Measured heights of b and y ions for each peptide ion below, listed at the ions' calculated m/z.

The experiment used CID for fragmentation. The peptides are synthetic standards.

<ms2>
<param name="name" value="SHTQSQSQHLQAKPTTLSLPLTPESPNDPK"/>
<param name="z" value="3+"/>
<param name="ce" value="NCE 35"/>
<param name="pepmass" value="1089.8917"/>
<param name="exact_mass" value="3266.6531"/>
<mass_to_charge>570.288 631.797 657.320 667.316 669.295 731.363 779.890 830.414 880.937 883.416 884.386 903.978 937.479 968.025 980.995 984.463 1003.544 1021.445 1037.537 1067.573 1134.529 1142.606 1193.130 1194.600 1256.674 1262.587 1300.190 1306.177 1307.684 1333.624 1349.693 1394.716 1398.220 1407.735 1455.241 1461.719 1471.765 1507.800 1512.755 1522.288 1806.948</mass_to_charge>
<h>2 2 4 3 2 6 1 2 2 14 9 4 13 5 10 6 7 5 72 4 6 6 19 62 2 5 2 9 8 8 4 9 1 2 1 6 3 3 100 3 5</h>
<assignment>"y5" "b11^2" "y6" "b12^2" "b6" "b13^2" "b14^2" "b15^2" "b16^2" "y8" "b8" "y17^2" "b17^2" "y18^2" "b18^2" "y9" "y19^2" "b9" "b19^2" "y20^2" "b10" "b21^2" "b22^2" "y11" "y23^2" "b11" "y24^2" "b24^2" "y12" "b12" "b25^2" "y13" "b26^2" "y26^2" "b27^2" "b13" "y27^2" "y14" "b28^2" "y28^2" "y17"</assignment>
</ms2>

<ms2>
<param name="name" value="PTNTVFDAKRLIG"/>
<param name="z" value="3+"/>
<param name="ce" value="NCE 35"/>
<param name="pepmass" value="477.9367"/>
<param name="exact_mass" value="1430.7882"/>
<mass_to_charge>189.123 199.108 293.705 313.151 329.224 386.737 414.198 458.309 460.272 509.806 513.267 560.330 565.801 586.404 617.351 622.343 657.441 660.335 667.875 678.885 772.468 775.362 919.536</mass_to_charge>
<h>1 16 3 6 100 4 7 10 20 10 9 17 3 6 59 6 5 7 99 38 5 18 6</h>
<assignment>"y2" "b2" "y5^2" "b3" "y6^2" "y7^2" "b4" "y4" "y8^2" "y9^2" "b5" "y10^2" "b10^2" "y5" "y11^2" "b11^2" "y6" "b6" "y12^2" "b12^2" "y7" "b7" "y8"</assignment>
</ms2>

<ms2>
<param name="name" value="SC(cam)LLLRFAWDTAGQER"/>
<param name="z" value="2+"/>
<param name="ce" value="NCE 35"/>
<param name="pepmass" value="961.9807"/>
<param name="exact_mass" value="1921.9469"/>
<mass_to_charge>361.154 432.220 474.238 489.242 560.279 587.322 661.326 668.823 725.365 743.423 776.353 781.907 838.449 874.925 890.492 918.465 1033.470 1147.608 1180.538 1262.635 1363.683 1434.720 1491.741 1619.800 1748.842</mass_to_charge>
<h>5 1 2 4 5 1 98 2 2 9 9 1 3 2 5 5 10 6 17 100 2 4 3 2 7</h>
<assignment>"b3" "y3" "b4" "y4" "y5" "b5" "y6" "y11^2" "y12^2" "b6" "y7" "y13^2" "y14^2" "b15^2" "b7" "y15^2" "y9" "b9" "y10" "b10" "b11" "b12" "b13" "b14" "b15"</assignment>
</ms2>